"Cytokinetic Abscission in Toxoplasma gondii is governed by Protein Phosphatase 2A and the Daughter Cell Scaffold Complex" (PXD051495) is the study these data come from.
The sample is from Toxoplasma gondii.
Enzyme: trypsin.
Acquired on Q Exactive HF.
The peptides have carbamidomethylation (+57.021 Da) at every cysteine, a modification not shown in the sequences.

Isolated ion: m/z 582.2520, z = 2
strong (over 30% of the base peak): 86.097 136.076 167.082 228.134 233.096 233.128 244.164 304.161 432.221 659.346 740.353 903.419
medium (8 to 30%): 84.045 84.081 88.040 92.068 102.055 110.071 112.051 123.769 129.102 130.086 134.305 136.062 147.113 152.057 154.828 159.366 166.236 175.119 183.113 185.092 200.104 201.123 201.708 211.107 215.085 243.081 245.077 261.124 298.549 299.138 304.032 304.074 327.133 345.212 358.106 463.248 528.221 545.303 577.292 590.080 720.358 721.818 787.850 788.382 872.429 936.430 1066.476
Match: EMDENLQER (prob. 0.99)
Share of listed intensity explained: 35% | Bond coverage: 7 of 8 | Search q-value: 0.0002 | From protein: Immune mapped protein 2 N-terminal domain-containing protein (TGME49_253820, A0A125YVL1) | Protein positions: 24-32 | Precursor neutral mass: 1162.489 Da | Order not fixed by the main ion series: E1-M2
Matched peaks: 84.045 Imm-E-H2O, 86.097 Imm-L/I, 88.040 Imm-D, 102.055 a1, 175.119 y1, 233.096 a2, 243.081 b2-H2O, 304.161 y2, 358.106 b3-H2O, 432.221 y3, 545.303 y4, 659.346 y5, 788.382 y6, 903.419 y7